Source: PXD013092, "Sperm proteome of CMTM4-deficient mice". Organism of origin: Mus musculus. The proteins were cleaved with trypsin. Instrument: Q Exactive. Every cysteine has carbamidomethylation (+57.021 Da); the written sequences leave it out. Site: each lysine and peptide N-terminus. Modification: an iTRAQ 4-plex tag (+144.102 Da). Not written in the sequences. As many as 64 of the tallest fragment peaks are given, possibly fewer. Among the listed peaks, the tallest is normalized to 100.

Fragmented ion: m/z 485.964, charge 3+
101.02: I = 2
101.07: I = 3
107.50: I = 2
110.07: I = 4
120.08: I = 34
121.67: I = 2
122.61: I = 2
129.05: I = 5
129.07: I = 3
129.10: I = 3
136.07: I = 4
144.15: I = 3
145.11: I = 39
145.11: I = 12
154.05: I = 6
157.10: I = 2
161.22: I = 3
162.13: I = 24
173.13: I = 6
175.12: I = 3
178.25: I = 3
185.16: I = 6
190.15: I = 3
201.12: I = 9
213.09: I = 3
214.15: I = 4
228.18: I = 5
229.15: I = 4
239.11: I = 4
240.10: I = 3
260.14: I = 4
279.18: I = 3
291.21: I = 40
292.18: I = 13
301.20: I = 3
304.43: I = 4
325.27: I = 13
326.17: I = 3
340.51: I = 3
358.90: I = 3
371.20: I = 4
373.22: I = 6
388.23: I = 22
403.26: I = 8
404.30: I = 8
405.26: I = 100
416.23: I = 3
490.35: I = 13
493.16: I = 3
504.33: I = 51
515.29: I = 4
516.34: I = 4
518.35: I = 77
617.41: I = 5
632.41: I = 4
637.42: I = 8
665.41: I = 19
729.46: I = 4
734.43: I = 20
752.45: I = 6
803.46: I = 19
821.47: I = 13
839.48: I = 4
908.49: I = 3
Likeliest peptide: FLLFSSLVNK
Confidence: very high
Not ruled out: none
Modifications: only the fixed ones; Formula: C65[13C]6H114N14[15N]2O16; Theoretical neutral mass: 1454.8741 Da; Organism: Mus musculus; Neutral mass: 1454.870 Da
Ion assignments:
m/z 291.21: y1
m/z 504.33: y3
m/z 617.41: y4
m/z 292.18: b1
m/z 405.26: b2
m/z 518.35: b3
m/z 665.41: b4
m/z 752.45: b5
m/z 839.48: b6
m/z 388.23: y2-NH3
m/z 734.43: b5-H2O
m/z 821.47: b6-H2O
m/z 490.35: a3
m/z 637.42: a4
m/z 173.13: SL-CO internal
m/z 201.12: SL internal
m/z 120.08: Imm-F
m/z 145.11: tag ion